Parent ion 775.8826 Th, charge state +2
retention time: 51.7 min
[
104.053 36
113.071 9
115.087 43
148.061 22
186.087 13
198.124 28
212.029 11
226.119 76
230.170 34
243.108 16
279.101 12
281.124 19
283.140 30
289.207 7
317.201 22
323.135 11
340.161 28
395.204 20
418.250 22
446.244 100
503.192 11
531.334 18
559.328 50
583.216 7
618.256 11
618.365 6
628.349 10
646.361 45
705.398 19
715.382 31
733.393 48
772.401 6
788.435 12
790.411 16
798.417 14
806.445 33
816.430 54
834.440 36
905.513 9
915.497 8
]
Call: (tmt)-SEISSTVPQGGME - 0.99
Modified residues: a TMT 6/10/11-plex tag on the N-terminus | Chemical formula: C61[13C]4H108N15[15N]O25S | Precursor mass error: +0.6 ppm | Bond coverage: 9 of 12 | From protein: Pre-rRNA-processing protein TSR1 homolog (TSR1, Q2NL82) | Protein's organism: Homo sapiens | Observed mass: 1549.751 Da | Order not shown by the fragments: P8-G11
Explained peaks:
148.061	y1
279.101	y2
618.256	y6
317.201	b1
446.244	b2
559.328	b3
646.361	b4
733.393	b5
834.440	b6
503.192	y5-H2O
628.349	b4-H2O
715.382	b5-H2O
816.430	b6-H2O
915.497	b7-H2O
289.207	a1
418.250	a2
531.334	a3
618.365	a4
705.398	a5
806.445	a6
186.087	int. QG
198.124	int. PQ-CO
226.119	int. PQ
243.108	int. QGG
283.140	int. PQG
340.161	int. PQGG
104.053	imm M
230.170	intact tag

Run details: The sample material stems from Homo sapiens. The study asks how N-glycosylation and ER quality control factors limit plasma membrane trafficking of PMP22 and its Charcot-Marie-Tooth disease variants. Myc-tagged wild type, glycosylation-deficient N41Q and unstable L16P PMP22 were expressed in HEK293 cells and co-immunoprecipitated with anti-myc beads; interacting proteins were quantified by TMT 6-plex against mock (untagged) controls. Sample details: strain: HEK293; material: cell lysate; treatment: anti-myc co-immunoprecipitation (PMP22 bait); extract: anti-myc immunoprecipitate; method: TMT 6-plex, MudPIT LC-MS/MS. The peptides come from proteins digested with trypsin. Precursors were fragmented using HCD.